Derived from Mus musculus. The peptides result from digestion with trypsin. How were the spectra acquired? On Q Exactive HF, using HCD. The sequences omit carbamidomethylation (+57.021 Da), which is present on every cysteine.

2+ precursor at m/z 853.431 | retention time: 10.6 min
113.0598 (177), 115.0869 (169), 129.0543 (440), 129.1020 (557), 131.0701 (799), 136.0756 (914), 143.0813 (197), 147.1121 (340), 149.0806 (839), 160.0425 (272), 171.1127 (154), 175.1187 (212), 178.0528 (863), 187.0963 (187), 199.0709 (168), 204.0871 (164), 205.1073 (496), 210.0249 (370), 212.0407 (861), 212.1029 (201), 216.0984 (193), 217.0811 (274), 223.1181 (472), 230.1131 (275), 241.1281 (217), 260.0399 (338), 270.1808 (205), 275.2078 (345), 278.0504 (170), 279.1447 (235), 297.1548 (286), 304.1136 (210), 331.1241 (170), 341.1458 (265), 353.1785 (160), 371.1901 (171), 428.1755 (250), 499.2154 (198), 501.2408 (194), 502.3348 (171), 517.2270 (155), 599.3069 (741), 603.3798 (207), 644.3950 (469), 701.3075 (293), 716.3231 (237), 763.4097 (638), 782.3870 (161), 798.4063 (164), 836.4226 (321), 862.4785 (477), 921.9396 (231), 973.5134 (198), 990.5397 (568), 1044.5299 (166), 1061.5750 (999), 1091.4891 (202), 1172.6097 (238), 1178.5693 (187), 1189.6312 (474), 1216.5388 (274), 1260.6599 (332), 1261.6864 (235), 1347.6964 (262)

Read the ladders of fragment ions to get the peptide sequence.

The precursor at m/z 853.431, charge 2+, has a neutral mass of 1704.847 Da.

y series | from C-terminus | start H2O + H+ (19.018):
y1 147.1121: +128.0943 = K
y2 275.2078: +128.0957 = K
y4 502.3348: +227.1270 = tentatively A + R, or L/I + N, or Q + V, order unknown
y5 603.3798: +101.0450 = T
y6 763.4097: +160.0299 = C(+57.02)
y7 862.4785: +99.0688 = V
y8 990.5397: +128.0612 = Q
y9 1061.5750: +71.0353 = A
y10 1189.6312: +128.0562 = Q
y11 1260.6599: +71.0287 = A
y12 1347.6964: +87.0365 = S
MH+ minus the last y ion: 358.16 = residues left unassigned

Starting from a proton (1.007), the b series reads from the N-terminus:
b2 143.0813: +142.0740 = a mass that would fit A + A
b3 230.1131: +87.0318 = S
b? 517.2270: +287.1139 = tentatively T + W, order unknown
b? 716.3231: +199.0961 = tentatively A + Q, order unknown

From b 230.1131, y 1347.6964 and the neutral mass: 129.05 = E

These steps get as far as [142.0740 Da]SESAQAQVCT[227.1270 Da]KK, leaving the gaps open.

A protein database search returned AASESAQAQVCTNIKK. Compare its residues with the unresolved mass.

142.0740 Da is AA, whose residues add up to 142.074.
227.1270 Da is NI, whose residues add up to 227.127.
The whole peptide comes to 1704.846 Da, against 1704.847 measured.

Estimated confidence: 99%
Fragment annotation: 115.0869 = a(2); 129.1020 = y(1)-H2O; 143.0813 = b(2); 147.1121 = y(1); 212.1029 = b(3)-H2O; 230.1131 = b(3); 275.2078 = y(2); 304.1136 = int. SES; 341.1458 = b(4)-H2O; 428.1755 = b(5)-H2O; 499.2154 = b(6)-H2O; 502.3348 = y(4); 517.2270 = b(6); 603.3798 = y(5); 716.3231 = b(8); 763.4097 = y(6); 782.3870 = y(14) 2+; 862.4785 = y(7); 973.5134 = y(8)-NH3; 990.5397 = y(8); 1061.5750 = y(9); 1172.6097 = y(10)-NH3; 1189.6312 = y(10); 1260.6599 = y(11); 1347.6964 = y(12)